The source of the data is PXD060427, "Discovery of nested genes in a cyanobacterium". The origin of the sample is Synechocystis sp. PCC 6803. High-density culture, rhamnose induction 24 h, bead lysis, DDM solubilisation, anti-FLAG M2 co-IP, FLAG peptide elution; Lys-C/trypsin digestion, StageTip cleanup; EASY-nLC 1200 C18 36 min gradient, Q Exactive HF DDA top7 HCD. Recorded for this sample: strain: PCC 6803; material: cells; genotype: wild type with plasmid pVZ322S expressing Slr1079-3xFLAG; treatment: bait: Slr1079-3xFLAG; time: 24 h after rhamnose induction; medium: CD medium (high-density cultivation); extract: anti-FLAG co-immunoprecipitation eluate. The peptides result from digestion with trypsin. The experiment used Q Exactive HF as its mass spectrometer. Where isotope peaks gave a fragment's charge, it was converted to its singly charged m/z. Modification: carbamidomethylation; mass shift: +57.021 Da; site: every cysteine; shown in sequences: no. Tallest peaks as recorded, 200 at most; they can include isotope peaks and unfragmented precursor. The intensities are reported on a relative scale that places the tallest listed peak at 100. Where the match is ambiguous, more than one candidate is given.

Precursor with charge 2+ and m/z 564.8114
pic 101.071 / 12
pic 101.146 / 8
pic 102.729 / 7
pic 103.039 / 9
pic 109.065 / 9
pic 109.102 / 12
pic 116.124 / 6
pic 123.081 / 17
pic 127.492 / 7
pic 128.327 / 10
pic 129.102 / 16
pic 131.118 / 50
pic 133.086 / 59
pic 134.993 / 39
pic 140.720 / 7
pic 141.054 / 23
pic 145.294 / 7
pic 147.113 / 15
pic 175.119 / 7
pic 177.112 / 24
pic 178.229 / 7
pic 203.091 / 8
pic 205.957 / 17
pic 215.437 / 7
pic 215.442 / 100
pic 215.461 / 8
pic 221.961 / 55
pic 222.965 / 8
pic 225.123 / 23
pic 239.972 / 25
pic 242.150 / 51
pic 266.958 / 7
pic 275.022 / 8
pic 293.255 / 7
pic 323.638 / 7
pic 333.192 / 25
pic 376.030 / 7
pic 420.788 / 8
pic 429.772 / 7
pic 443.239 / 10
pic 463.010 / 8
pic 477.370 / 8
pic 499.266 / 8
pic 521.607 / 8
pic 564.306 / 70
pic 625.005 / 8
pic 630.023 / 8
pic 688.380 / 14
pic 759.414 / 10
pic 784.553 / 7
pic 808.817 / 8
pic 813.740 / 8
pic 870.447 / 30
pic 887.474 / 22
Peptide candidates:
1. LQQANLQWK (0.99)
Modified residues: none
Matched intensity: 24%
Bond coverage: 5 of 8
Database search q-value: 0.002
Protein: Large ribosomal subunit protein bL28 (rpmB, P72851)
Residues: 28-36
Species: Synechocystis sp.
Observed mass: 1127.608 Da
Order not shown by the fragments: L1-Q2, N5-Q7
Marked peaks: 101.071 [immonium Q]; 129.102 [y(1)-H2O]; 147.113 [y(1)]; 225.123 [b(2)-NH3]; 242.150 [b(2)]; 333.192 [y(2)]; 443.239 [y(3)-H2O]; 688.380 [y(5)]; 759.414 [y(6)]; 870.447 [y(7)-NH3]; 887.474 [y(7)]